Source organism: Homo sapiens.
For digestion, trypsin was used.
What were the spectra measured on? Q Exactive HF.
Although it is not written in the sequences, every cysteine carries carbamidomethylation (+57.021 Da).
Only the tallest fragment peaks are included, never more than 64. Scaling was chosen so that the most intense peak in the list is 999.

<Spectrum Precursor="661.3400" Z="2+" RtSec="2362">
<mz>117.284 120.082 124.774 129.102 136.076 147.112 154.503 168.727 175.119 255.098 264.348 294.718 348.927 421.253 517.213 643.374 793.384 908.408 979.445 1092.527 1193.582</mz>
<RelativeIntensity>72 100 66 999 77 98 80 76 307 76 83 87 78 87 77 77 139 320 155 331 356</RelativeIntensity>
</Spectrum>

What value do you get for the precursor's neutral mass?
A neutral mass of 1320.665 Da follows from (m/z − 1.00728) × 2.

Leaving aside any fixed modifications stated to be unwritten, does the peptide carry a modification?
Negative.

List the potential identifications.
KTLADAEGDVFR
Chance of being right: 0.99

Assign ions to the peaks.
175.119 y1, 421.253 y3, 793.384 y7, 908.408 y8, 979.445 y9, 1092.527 y10, 1193.582 y11, 120.082 imm(F)

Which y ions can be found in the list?
y1, y3, y7, y8, y9, y10 and y11.

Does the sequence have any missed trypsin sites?
Missed sites: 1, after K1.

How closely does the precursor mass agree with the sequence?
Theoretical m/z = 661.3410, thus error = -1.5 ppm.